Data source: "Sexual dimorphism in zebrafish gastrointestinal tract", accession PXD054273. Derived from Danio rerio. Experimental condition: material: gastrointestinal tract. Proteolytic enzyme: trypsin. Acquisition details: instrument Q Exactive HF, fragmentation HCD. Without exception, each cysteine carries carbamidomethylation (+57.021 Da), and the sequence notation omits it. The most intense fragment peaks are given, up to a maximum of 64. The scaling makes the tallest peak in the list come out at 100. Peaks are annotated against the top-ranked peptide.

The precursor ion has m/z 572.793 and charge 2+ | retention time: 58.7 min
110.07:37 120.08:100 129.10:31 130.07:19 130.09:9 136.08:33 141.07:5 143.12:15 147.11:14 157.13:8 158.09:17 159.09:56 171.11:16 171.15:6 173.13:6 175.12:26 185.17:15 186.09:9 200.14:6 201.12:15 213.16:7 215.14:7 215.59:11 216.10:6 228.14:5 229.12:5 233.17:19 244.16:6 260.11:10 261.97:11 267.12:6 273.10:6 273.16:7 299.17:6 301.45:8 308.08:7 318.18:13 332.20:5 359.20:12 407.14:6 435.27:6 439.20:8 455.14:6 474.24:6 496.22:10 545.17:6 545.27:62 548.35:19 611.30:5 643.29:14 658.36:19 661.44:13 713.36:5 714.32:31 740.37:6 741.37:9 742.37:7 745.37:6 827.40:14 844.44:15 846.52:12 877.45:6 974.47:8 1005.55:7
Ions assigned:
439.20 y4
496.22 y5
643.29 y6
714.32 y7
827.40 y8
974.47 y9
171.11 b2
318.18 b3
143.12 a2
332.20 AFI internal
110.07 Imm-H
120.08 Imm-F
Match: VAFIAFGPHEG (99%)
Theoretical neutral mass: 1143.5713 Da
Protein match: Large ribosomal subunit protein eL14 (rpl14, Q6DRN7)
Protein positions: 12-22
Protein's organism: Danio rerio
Peptide ends: one end was not made by the enzyme
Residues the ladder does not order: V1-A2, P8-G11